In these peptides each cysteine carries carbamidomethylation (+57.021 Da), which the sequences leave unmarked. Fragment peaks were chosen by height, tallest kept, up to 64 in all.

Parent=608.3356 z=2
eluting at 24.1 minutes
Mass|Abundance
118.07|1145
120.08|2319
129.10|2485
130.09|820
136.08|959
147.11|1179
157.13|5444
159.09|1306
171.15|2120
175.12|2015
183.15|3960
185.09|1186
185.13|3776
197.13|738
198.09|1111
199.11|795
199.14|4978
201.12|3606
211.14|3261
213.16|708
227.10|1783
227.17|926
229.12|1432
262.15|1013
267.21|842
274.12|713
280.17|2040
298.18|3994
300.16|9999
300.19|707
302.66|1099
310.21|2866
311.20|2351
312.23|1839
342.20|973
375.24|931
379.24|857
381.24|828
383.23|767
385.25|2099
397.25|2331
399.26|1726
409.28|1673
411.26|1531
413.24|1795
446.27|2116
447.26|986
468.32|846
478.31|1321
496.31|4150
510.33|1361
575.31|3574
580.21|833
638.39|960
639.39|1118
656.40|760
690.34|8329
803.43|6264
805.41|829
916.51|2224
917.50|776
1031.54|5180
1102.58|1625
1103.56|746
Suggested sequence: LADLLDEAISR (near certain)
Modifications: none | Calculated monoisotopic mass: 1214.6507 Da | Precursor error: +4.9 ppm | Explained intensity: 47% | Protein: arginine--tRNA ligase (LOC100829801, A0A0Q3G7M1) | Location: 415-425 | Species: Brachypodium distachyon | Residues whose order the peaks leave open: none
Peak annotations: 175.12 [y1]; 262.15 [y2]; 375.24 [y3]; 446.27 [y4]; 575.31 [y5]; 690.34 [y6]; 803.43 [y7]; 916.51 [y8]; 1031.54 [y9]; 1102.58 [y10]; 185.13 [b2]; 300.16 [b3]; 413.24 [b4]; 157.13 [a2]; 385.25 [a4]; 201.12 [int(IS)]; 227.17 [int(LL)]; 229.12 [int(DL)]; 342.20 [int(DLL)]

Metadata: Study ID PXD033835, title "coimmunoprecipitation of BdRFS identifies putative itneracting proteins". Taxonomy: Brachypodium distachyon. Experimental condition: material: leaf; health: healthy; extract: co-immunoprecipitation eluate, in-gel trypsin digest. Enzyme: trypsin. Instrument: Q Exactive HF, HCD.